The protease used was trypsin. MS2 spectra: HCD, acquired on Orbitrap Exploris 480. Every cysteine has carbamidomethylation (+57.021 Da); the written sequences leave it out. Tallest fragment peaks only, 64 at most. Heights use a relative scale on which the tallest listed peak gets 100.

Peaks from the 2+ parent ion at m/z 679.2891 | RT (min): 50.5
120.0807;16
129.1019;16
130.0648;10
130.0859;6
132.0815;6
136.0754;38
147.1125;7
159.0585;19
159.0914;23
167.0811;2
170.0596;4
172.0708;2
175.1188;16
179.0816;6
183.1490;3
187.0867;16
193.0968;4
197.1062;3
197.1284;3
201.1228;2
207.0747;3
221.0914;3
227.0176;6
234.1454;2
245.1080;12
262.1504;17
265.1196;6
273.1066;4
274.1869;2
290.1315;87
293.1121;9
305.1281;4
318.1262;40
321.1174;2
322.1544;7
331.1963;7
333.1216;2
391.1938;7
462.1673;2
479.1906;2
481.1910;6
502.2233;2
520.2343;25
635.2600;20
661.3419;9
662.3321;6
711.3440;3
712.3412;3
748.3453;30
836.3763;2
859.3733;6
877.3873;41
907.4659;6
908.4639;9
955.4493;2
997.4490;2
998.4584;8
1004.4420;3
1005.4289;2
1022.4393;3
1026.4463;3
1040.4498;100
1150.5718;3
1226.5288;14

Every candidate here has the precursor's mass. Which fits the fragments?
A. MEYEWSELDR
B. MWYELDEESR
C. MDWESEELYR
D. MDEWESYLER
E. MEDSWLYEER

Choose B, MWYELDEESR. The b and y ion matches total 2 for A, 11 for B, 2 for C, 2 for D and 2 for E.

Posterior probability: 99%
Annotated peaks:
Imm-Y 136.0754
Imm-W 159.0914
y1 175.1188
y2 262.1504
int. YE-CO 265.1196
a2 290.1315
int. YE 293.1121
b2 318.1262
y3 391.1938
int. WYE 479.1906
b3 481.1910
y4-H2O 502.2233
y4 520.2343
y5 635.2600
y6 748.3453
y7-H2O 859.3733
y7 877.3873
y8-H2O 1022.4393
y8 1040.4498
y9 1226.5288